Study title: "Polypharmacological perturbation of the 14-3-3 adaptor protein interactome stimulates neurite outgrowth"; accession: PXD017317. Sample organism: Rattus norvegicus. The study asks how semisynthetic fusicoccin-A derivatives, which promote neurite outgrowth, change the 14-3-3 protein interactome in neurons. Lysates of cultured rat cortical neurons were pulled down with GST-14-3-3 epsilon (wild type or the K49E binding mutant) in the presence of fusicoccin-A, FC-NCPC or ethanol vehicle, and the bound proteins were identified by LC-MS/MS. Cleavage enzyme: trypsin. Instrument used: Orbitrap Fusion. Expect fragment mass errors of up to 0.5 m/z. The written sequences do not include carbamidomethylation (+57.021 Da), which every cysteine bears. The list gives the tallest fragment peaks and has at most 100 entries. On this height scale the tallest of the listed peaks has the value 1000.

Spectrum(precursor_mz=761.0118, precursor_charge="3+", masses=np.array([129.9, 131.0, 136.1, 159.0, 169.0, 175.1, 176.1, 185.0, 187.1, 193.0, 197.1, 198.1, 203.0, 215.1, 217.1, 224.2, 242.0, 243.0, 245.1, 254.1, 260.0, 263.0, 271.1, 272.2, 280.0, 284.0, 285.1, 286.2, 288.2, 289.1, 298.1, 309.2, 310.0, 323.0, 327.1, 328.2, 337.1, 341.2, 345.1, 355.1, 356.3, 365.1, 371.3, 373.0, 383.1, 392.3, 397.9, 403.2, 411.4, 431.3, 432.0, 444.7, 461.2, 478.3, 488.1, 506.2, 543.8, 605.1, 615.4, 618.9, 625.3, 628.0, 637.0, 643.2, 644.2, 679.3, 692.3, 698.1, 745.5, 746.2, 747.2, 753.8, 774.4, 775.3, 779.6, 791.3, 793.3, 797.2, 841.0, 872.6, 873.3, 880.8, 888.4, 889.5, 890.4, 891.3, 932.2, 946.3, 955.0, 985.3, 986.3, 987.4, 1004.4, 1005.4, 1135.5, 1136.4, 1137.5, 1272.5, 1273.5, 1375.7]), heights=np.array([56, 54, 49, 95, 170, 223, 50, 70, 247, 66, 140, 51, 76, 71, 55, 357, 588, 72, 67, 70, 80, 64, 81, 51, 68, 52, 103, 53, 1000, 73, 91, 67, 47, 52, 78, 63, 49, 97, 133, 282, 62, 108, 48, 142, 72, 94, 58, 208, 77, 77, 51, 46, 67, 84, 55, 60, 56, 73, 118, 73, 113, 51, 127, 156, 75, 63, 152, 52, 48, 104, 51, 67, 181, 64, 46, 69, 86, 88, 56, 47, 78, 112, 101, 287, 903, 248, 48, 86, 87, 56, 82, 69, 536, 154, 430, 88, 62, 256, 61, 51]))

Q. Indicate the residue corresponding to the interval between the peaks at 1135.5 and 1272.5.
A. Gap: 137.0 | Match: histidine (H) | Residue mass: 137.1

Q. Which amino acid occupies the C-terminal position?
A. Residue: arginine (R).

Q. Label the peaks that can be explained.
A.
175.1  y1 +R
288.2  y2 +L
403.2  y3 +D
692.3  y6 +SSD
793.3  y7 +T
890.4  y8 +P
1004.4  y9 +N
1135.5  y10 +M
1272.5  y11 +H
753.8  y13^2 +SF
797.2  y14^2 +S
841.0  y15^2 +S
889.5  y16^2 +P
955.0  y17^2 +M
159.0  b2 +AS
187.1  b4^2 +TI
271.1  y2-17
986.3  y9-18
242.0  b3-18
355.1  b4-18
260.0  b3 or y4^2
637.0  y11^2 or y17^3
880.8  y16-17^2 or y16-18^2
356.3  b4-18+i
891.3  y8+i
1005.4  y9+i
1136.4  y10+i
1273.5  y11+i

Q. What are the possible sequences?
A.
1. ASTIMPSSSFHMNPTSSDDLR (almost certain, 99%)

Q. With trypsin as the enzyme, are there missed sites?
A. No missed sites.

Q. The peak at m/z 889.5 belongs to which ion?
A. Assignment for m/z 889.5: y16^2, i.e. the last 16 residues (PSSSFHMNPTSSDDLR), charge 2+.

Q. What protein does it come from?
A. Rab11 family-interacting protein 2 (Rab11fip2, A0A8I6A8W0), residues 414 to 434 (shared; other genes: 1).

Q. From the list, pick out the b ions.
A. b2 and b4.